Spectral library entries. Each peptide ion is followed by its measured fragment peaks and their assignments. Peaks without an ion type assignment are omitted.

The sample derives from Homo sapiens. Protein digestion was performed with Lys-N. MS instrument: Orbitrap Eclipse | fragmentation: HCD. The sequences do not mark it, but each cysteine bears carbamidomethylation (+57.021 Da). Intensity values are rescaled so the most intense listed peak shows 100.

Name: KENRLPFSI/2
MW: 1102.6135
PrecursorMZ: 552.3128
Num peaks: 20
120.0804 90 Imm-F
132.1016 45 y1
217.1332 22 int(PF-CO)
219.1340 41 y2
245.1294 28 int(PF)
321.1893 19 b5^2+
361.2089 18 b6-NH3^2+
443.2496 55 b7^2+
463.2527 18 y4
486.7650 37 b8^2+
528.2827 22 b4
543.8004 28 p-NH3^2+
624.3490 21 b5-NH3
641.3740 28 b5
715.3998 19 y6-NH3
846.4762 84 y7
857.4998 30 a7
885.4944 47 b7
954.5167 20 b8-H2O
975.5203 100 y8
Assignment confidence: very high